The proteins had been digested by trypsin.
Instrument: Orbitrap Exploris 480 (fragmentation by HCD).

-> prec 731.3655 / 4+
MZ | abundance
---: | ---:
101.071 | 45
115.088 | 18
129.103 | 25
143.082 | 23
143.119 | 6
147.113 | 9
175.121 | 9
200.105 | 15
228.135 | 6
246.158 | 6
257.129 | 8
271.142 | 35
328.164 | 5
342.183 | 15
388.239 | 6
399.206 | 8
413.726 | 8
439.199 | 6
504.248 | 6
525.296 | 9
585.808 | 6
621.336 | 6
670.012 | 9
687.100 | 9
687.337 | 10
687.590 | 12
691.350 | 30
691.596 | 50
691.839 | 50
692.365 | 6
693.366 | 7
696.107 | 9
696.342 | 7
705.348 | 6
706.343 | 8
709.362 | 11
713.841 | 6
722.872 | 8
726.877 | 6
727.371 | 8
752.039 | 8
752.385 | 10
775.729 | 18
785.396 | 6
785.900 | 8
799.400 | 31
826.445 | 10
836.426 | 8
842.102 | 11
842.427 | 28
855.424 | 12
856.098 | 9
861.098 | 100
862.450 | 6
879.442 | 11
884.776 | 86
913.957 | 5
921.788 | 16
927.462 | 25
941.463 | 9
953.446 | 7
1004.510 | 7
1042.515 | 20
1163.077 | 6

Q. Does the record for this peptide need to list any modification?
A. None to report.

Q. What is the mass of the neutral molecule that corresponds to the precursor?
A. Neutral mass = 4 × (m/z − 1.00728) = 2921.433 Da.

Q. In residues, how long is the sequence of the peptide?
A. Its length is 29 residues.

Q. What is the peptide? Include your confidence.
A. AAQAGQAAEAARQEAEQAKTDGMLHAAAR - 99%

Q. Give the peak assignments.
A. 101.071 -> imm. Q | 115.088 -> a2 | 143.082 -> b2 | 175.121 -> y1 | 200.105 -> int. AQ | 246.158 -> y2 | 257.129 -> int. QAG | 271.142 -> b3 | 328.164 -> int. AQAG | 342.183 -> b4 | 388.239 -> y4 | 399.206 -> b5 | 413.726 -> y8++ | 525.296 -> y5 | 585.808 -> y11++ | 621.336 -> y12++ | 726.877 -> precursor-H2O++++ | 752.039 -> y21+++ | 752.385 -> y7-NH3 | 775.729 -> y22+++ | 785.396 -> y15++ | 785.900 -> y15++ 13C | 799.400 -> y23+++ | 826.445 -> y8 | 842.102 -> y24+++ | 861.098 -> y25+++ | 884.776 -> y26+++ | 913.957 -> y17++ | 927.462 -> y27+++ | 941.463 -> y9 | 1042.515 -> y10 | 1163.077 -> y22++

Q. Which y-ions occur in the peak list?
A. y1, y2, y4, y5, y8, y9, y10, y11, y12, y15, y17, y21, y22, y23, y24, y25, y26 and y27.

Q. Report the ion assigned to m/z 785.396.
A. The signal at m/z 785.396 is annotated y15++: the last 15 residues (AEQAKTDGMLHAAAR), charge 2+.

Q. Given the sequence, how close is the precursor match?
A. That is an error of +5.7 ppm, since the calculated m/z is 731.3613.

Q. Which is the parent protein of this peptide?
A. Methyl-accepting chemotaxis protein (C3Y92_15340, A0A4P6HSY1, Solidesulfovibrio carbinolicus), residues 414 to 442.